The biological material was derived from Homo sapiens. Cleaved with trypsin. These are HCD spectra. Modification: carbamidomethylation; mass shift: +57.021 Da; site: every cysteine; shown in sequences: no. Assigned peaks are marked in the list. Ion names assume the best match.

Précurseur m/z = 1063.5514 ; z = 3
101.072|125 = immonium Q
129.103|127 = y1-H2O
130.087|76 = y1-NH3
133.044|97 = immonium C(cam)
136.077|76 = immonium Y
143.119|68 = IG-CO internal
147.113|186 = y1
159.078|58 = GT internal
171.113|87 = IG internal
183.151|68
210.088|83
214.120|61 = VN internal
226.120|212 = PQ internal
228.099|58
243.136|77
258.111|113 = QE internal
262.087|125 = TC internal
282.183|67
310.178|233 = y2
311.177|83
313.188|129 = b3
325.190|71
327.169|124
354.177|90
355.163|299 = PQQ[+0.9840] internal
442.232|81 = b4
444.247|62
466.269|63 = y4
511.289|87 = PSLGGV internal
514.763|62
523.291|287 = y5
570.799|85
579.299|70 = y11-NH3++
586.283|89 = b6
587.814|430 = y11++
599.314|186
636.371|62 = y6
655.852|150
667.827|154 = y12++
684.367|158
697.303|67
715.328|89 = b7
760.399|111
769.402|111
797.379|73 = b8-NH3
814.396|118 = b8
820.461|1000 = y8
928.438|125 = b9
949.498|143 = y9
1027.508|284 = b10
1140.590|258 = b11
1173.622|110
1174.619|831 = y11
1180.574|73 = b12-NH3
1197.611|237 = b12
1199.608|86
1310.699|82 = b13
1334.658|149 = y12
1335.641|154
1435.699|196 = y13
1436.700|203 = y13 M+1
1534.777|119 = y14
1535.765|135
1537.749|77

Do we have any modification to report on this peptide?
Yes; deamidation on Q23.

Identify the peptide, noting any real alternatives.
LAQEGSEVNVIGIGTSVVTCPQQ[+0.9840]PSLGGVYK [95%]

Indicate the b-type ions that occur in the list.
b3, b4, b6, b7, b8, b9, b10, b11, b12 and b13.

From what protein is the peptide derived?
Nicotinate phosphoribosyltransferase (NAPRT, Q6XQN6), residues 366 to 396.